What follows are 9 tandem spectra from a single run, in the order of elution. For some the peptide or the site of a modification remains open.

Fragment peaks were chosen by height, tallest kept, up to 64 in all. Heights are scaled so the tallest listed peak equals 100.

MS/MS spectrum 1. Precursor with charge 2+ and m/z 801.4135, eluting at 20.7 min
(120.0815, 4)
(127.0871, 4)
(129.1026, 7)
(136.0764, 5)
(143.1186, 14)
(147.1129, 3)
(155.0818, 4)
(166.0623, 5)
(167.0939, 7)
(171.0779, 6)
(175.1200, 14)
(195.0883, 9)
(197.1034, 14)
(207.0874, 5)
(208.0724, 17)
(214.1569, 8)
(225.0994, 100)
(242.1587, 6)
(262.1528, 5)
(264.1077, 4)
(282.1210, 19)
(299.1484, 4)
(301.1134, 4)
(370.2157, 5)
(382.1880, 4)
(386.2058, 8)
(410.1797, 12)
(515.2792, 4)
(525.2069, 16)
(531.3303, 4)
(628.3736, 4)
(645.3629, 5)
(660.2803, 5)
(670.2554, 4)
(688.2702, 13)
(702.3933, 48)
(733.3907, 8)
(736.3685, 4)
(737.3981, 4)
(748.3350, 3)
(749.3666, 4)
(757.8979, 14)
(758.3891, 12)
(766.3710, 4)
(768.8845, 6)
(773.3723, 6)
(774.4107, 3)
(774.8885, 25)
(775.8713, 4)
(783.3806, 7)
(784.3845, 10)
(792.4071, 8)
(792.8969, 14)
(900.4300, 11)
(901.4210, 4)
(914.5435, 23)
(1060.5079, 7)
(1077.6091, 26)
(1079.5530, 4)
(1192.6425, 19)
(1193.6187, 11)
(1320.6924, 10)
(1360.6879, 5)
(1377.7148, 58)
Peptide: SHGQDYLVGNK[+27.9949]LSR
Chance of being right: 0.90
Also possible: n/a
PTMs: formylation on K11
Calculated monoisotopic mass: 1600.7958 Da
Precursor mass error: +10.4 ppm
Matched intensity: 68%
Peak assignments: 175.1200 (y1 +R), 262.1528 (y2 +S), 531.3303 (y4 +K[+27.9949]L), 645.3629 (y5 +N), 702.3933 (y6 +G), 914.5435 (y8 +LV), 1077.6091 (y9 +Y), 1192.6425 (y10 +D), 1320.6924 (y11 +Q), 1377.7148 (y12 +G), 757.8979 (y13^2 +H), 225.0994 (b2 +SH), 282.1210 (b3 +G), 410.1797 (b4 +Q), 525.2069 (b5 +D), 688.2702 (b6 +Y), 900.4300 (b8 +LV), 1360.6879 (y12-NH3), 207.0874 (b2-H2O), 264.1077 (b3-H2O), 670.2554 (b6-H2O), 197.1034 (a2), 382.1880 (a4), 660.2803 (a6), 792.4071 (prec-H2O^2), 792.8969 (prec-NH3^2), 167.0939 (internal HG-CO), 195.0883 (internal HG), 301.1134 (internal GQD), 136.0764 (immonium Y)

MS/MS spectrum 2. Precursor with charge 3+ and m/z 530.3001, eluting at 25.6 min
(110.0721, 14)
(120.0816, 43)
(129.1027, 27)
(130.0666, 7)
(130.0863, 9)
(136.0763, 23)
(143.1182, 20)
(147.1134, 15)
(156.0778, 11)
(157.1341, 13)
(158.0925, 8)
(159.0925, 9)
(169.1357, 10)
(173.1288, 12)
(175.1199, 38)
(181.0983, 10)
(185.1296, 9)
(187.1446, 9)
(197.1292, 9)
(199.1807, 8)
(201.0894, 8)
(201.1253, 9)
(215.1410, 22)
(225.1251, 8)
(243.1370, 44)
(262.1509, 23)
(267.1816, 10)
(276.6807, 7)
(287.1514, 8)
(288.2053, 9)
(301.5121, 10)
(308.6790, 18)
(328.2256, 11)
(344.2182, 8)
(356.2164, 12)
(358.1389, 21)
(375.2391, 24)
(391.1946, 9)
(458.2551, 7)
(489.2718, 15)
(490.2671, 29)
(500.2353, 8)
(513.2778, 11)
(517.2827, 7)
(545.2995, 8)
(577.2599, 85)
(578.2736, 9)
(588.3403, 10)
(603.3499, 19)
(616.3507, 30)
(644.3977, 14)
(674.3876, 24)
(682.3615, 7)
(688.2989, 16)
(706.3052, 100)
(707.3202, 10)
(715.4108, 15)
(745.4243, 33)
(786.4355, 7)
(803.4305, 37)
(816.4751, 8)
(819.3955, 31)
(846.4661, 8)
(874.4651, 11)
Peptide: VNK[+28.0313]VM[+15.9949]VAEALDISR
Chance of being right: 0.75
Also possible: none of these 0.25
Peak assignments: 175.1199 (y1 +R), 262.1509 (y2 +S), 375.2391 (y3 +I), 490.2671 (y4 +D), 603.3499 (y5 +L), 674.3876 (y6 +A), 803.4305 (y7 +E), 874.4651 (y8 +A), 616.3507 (b5), 308.6790 (b5^2), 715.4108 (b6 +V), 458.2551 (b8^2 +AE), 158.0925 (y1-NH3), 517.2827 (internal NK[+28.0313]VM[+15.9949])

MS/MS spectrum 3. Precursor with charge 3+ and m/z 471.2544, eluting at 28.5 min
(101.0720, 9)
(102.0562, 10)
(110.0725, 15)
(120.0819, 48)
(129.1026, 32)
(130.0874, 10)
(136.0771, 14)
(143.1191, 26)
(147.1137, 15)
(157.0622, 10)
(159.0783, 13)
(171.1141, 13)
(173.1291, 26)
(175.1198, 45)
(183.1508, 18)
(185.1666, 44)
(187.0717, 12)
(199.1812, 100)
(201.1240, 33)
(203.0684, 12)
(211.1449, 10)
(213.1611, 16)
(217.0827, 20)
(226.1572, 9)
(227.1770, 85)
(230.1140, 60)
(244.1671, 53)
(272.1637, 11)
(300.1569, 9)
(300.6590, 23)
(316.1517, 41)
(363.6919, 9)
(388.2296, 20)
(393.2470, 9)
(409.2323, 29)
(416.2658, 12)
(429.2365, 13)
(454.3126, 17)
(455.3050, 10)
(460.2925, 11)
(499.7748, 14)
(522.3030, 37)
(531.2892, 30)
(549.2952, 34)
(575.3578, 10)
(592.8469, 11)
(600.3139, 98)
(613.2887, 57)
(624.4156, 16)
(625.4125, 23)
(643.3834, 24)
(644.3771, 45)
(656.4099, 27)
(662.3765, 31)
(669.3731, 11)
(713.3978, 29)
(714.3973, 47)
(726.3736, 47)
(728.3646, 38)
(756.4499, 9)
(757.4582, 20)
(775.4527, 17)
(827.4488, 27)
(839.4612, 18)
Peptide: SGITDVIIGM[+15.9949]PHR
Chance of being right: 0.75
Also possible: none of these 0.25
Peak assignments: 175.1198 (y1 +R), 409.2323 (y3 +PH), 613.2887 (y5 +GM[+15.9949]), 726.3736 (y6 +I), 363.6919 (y6^2), 839.4612 (y7 +I), 549.2952 (y5-CH4SO), 662.3765 (y6-CH4SO), 110.0725 (immonium H)

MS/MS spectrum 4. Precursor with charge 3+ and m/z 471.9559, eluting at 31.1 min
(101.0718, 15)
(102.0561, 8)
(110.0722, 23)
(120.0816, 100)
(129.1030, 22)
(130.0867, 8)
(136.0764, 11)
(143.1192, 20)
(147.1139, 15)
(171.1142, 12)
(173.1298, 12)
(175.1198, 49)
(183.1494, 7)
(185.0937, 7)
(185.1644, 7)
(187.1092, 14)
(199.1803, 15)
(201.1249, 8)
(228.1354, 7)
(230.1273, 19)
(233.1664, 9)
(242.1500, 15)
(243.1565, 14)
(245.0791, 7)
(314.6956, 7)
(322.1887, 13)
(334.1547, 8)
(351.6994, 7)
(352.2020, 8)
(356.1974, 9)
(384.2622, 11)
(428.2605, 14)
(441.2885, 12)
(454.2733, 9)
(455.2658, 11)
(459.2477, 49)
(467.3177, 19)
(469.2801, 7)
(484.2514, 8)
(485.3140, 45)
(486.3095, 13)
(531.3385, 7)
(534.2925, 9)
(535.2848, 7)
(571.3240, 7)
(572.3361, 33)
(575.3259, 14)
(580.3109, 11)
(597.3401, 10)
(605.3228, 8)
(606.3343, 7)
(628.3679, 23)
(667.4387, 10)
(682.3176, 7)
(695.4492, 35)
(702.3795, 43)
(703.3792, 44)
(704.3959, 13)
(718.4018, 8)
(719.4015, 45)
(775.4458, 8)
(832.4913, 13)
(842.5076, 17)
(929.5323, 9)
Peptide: K[+28.0313]QVTPLFIHFR
Chance of being right: 0.35
Also possible: [+28.0313]-KQVTPLFIHFR 0.10; none of these 0.55
The fragments leave the site open.
Peak assignments (first sequence): 175.1198 (y1 +R), 322.1887 (y2 +F), 459.2477 (y3 +H), 230.1273 (y3^2), 572.3361 (y4 +I), 719.4015 (y5 +F), 832.4913 (y6 +L), 929.5323 (y7 +P), 384.2622 (b3 +K[+28.0313]QV), 485.3140 (b4 +T), 243.1565 (b4^2), 695.4492 (b6 +PL), 842.5076 (b7 +F), 702.3795 (y5-NH3), 173.1298 (internal VT-CO), 201.1249 (internal VT), 228.1354 (internal QV), 101.0718 (immonium Q), 110.0722 (immonium H), 120.0816 (immonium F)

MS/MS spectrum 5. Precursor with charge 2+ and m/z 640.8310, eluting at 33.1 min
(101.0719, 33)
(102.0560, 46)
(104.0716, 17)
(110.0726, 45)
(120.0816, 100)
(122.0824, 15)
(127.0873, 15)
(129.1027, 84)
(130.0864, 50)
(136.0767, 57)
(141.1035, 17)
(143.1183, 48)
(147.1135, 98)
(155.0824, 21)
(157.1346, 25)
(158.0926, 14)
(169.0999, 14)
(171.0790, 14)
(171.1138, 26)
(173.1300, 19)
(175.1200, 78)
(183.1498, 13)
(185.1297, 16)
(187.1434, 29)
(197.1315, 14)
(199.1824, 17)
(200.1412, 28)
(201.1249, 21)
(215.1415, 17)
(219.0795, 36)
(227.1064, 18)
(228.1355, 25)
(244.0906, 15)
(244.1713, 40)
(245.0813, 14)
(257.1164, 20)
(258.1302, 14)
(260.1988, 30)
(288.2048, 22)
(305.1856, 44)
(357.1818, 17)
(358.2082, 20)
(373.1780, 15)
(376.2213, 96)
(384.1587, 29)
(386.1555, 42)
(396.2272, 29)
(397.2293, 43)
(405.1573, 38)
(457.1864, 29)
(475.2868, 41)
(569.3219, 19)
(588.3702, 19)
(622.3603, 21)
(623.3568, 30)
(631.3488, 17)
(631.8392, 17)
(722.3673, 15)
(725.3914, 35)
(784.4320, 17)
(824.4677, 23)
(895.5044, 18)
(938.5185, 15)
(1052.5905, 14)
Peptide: [+27.9949]-LDEAVAEAHLGK
Chance of being right: 0.30
Also possible: none of these 0.70
Peak assignments: 147.1135 (y1 +K), 725.3914 (y7), 824.4677 (y8 +V), 895.5044 (y9 +A), 257.1164 (b2 +[+27.9949]-LD), 386.1555 (b3 +E), 457.1864 (b4 +A), 129.1027 (y1-H2O), 130.0864 (y1-NH3), 102.0560 (immonium E), 110.0726 (immonium H)

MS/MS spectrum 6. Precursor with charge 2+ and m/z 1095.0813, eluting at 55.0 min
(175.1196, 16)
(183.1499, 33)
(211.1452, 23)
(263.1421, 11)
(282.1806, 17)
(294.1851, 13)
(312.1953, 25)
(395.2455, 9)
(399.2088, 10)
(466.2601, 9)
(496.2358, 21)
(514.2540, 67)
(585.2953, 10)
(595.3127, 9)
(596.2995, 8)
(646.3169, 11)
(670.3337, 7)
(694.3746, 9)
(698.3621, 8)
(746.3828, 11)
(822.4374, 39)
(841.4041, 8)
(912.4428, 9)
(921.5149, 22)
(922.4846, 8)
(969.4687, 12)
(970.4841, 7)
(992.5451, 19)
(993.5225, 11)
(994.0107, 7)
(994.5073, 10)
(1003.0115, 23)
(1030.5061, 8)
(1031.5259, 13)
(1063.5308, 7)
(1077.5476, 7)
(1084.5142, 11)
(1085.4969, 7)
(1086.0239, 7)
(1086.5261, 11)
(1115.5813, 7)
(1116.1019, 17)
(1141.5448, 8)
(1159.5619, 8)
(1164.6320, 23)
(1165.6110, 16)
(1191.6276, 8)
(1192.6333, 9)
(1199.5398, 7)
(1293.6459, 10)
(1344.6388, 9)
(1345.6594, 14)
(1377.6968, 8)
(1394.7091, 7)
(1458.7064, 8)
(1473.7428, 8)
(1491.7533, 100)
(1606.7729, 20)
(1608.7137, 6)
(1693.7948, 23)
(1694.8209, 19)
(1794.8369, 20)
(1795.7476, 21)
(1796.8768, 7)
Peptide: LAPITSDPTEATAVGAVE[+14.0157]ASFK
Chance of being right: 0.35
Also possible: LAPITSDPTEATAVGAVEASFK[+14.0157] 0.30; none of these 0.35
The fragments leave the site open.
Peak assignments (first sequence): 294.1851 (y2 +FK), 595.3127 (y5 +E[+14.0157]AS), 694.3746 (y6 +V), 822.4374 (y8 +GA), 921.5149 (y9 +V), 992.5451 (y10 +A), 1164.6320 (y12 +AT), 1293.6459 (y13 +E), 1394.7091 (y14 +T), 1491.7533 (y15 +P), 746.3828 (y15^2), 1606.7729 (y16 +D), 1693.7948 (y17 +S), 1003.0115 (y20^2 +PIT), 282.1806 (b3 +LAP), 698.3621 (b7), 1377.6968 (y14-NH3), 1473.7428 (y15-H2O), 994.0107 (y20-H2O^2), 994.5073 (y20-NH3^2), 183.1499 (internal PI-CO), 211.1452 (internal PI)

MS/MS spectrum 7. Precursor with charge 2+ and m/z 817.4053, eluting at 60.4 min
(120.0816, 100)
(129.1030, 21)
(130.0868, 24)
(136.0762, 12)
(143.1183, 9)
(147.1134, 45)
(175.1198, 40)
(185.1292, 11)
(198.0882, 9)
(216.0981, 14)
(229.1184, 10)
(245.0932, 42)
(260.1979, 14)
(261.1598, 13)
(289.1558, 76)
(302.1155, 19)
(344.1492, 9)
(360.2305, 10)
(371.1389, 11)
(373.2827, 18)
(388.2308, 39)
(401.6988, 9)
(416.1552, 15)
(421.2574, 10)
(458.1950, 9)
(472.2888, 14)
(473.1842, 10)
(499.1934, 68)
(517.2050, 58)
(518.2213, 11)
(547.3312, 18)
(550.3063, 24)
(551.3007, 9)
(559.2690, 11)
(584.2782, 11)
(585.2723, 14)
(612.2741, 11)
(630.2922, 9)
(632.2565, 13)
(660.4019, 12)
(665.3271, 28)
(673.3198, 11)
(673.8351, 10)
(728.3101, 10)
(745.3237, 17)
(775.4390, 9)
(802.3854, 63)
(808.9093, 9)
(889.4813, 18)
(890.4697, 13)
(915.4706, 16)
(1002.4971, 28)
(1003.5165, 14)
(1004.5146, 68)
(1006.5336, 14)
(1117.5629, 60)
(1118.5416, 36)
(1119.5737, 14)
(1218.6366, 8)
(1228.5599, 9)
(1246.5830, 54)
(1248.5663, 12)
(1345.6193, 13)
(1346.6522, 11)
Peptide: [+27.9949]-LFVEDSIHDEFVR
Chance of being right: 0.85
Also possible: none of these 0.15
PTMs: formylation on the N-terminus
Calculated monoisotopic mass: 1632.7784 Da
Precursor mass error: +10.8 ppm
Matched intensity: 39%
Peak assignments: 175.1198 (y1 +R), 421.2574 (y3 +FV), 550.3063 (y4 +E), 665.3271 (y5 +D), 802.3854 (y6 +H), 401.6988 (y6^2), 915.4706 (y7 +I), 1002.4971 (y8 +S), 559.2690 (y9^2 +D), 1246.5830 (y10 +E), 1345.6193 (y11 +V), 673.3198 (y11^2), 289.1558 (b2 +[+27.9949]-LF), 388.2308 (b3 +V), 1228.5599 (y10-H2O), 261.1598 (a2), 360.2305 (a3), 344.1492 (internal VED), 120.0816 (immonium F)

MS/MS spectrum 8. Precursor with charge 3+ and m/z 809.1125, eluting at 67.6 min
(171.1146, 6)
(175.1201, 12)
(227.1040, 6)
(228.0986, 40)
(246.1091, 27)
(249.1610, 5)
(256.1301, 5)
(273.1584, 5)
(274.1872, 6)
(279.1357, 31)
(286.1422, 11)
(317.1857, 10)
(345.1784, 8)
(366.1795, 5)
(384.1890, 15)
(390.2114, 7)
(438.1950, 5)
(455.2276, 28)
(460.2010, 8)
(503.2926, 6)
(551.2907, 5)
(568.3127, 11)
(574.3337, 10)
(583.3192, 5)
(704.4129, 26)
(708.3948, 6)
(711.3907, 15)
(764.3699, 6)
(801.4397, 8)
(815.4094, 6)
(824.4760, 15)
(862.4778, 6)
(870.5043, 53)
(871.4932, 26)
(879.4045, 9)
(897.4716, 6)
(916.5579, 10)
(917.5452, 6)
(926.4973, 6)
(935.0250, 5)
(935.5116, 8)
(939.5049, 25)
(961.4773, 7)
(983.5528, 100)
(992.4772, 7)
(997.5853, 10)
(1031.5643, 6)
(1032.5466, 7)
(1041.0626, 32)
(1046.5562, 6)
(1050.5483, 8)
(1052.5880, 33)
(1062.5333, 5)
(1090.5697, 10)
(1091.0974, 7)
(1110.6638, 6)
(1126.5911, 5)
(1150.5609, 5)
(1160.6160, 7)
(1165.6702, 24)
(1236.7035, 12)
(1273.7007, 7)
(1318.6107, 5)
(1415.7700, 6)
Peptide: SSAVDPEPQVK[+14.0157]LEDVLPLAFTR
Chance of being right: 0.35
Also possible: none of these 0.65
Peak assignments: 175.1201 (y1 +R), 704.4129 (y6), 916.5579 (y8 +VL), 1160.6160 (y10 +ED), 1273.7007 (y11 +L), 870.5043 (y15^2), 935.0250 (y16^2 +E), 983.5528 (y17^2 +P), 1041.0626 (y18^2 +D), 246.1091 (b3 +SSA), 345.1784 (b4 +V), 460.2010 (b5 +D), 926.4973 (y16-NH3^2), 1032.5466 (y18-NH3^2), 228.0986 (b3-H2O), 992.4772 (b10-H2O), 227.1040 (internal PE)

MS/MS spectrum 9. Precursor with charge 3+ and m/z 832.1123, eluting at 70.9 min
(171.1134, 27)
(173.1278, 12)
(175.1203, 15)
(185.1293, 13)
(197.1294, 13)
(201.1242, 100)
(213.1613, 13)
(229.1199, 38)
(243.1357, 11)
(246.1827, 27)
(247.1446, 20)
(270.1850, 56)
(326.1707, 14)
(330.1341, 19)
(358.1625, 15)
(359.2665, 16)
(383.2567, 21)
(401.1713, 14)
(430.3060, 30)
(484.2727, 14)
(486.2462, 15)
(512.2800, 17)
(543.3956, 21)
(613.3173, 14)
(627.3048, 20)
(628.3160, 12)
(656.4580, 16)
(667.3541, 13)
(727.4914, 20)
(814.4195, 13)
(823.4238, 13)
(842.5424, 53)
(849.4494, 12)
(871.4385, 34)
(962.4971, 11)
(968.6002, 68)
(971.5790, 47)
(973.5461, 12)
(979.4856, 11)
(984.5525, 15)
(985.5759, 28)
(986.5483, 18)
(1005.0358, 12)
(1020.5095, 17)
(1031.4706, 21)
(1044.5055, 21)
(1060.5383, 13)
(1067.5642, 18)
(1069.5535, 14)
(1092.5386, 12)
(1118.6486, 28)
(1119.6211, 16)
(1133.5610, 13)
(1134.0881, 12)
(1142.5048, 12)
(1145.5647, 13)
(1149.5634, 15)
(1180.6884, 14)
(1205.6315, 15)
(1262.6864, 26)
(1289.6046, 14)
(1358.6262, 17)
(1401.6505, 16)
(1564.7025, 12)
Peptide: DIEQSIK[+14.0157]SETSGSFEDALLAIVK
Chance of being right: 0.60
Also possible: DIEQSIKSE[+14.0157]TSGSFEDALLAIVK 0.25
The fragments leave the site open.
Peak assignments (first sequence): 246.1827 (y2 +VK), 359.2665 (y3 +I), 430.3060 (y4 +A), 543.3956 (y5 +L), 656.4580 (y6 +L), 842.5424 (y8 +DA), 971.5790 (y9 +E), 1118.6486 (y10 +F), 1262.6864 (y12 +GS), 1005.0358 (y19^2), 229.1199 (b2 +DI), 358.1625 (b3 +E), 1044.5055 (b9), 1145.5647 (b10 +T), 1289.6046 (b12 +SG), 1358.6262 (b13-H2O), 201.1242 (a2)

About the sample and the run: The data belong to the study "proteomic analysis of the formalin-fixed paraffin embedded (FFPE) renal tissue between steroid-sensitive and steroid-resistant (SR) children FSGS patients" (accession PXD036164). Sample origin: Homo sapiens. Sample conditions: material: kidney biopsy, formalin-fixed paraffin-embedded; clinical group: focal segmental glomerulosclerosis (children). The peptides come from proteins digested with trypsin. Instrument: Q Exactive HF (fragmentation by HCD).